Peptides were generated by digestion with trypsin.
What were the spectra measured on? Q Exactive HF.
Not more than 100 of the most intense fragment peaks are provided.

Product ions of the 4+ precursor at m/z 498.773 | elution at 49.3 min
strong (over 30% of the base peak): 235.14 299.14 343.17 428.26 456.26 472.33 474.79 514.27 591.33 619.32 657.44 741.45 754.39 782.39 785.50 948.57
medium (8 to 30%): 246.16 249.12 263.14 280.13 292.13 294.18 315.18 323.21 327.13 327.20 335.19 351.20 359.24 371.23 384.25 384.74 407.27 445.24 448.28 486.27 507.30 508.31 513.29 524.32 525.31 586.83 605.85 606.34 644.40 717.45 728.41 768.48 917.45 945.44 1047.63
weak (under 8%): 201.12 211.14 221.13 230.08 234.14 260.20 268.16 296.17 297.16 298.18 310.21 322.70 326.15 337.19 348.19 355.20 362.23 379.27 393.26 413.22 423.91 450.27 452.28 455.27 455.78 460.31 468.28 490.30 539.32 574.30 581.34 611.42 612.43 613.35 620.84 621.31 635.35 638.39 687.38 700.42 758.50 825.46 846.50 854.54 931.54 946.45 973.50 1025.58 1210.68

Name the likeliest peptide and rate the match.
RGEIYYYVYQK(cam)ILAR (strong, 90%)

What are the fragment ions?
235.14: int. YV-CO
246.16: y2
263.14: int. YV
292.13: int. YQ
299.14: int. YY-CO
315.18: a3
326.15: b3-NH3
327.13: int. YY
343.17: b3
359.24: y3
384.74: y6-NH3++
393.26: y6++
428.26: a4
456.26: b4
472.33: y4
474.79: y7++
524.32: y8++
591.33: a5
605.85: y9++
619.32: b5
657.44: y5
687.38: y10++
754.39: a6
768.48: y6-NH3
782.39: b6
785.50: y6
825.46: y12++
931.54: y7-NH3
948.57: y7
1047.63: y8

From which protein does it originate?
Arylphorin (LOC113516268, Q24995), residues 262 to 276.

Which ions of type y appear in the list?
y2, y3, y4, y5, y6, y7, y8, y9, y10 and y12.

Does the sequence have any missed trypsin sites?
The enzyme failed to cut after R1, giving a count of 1.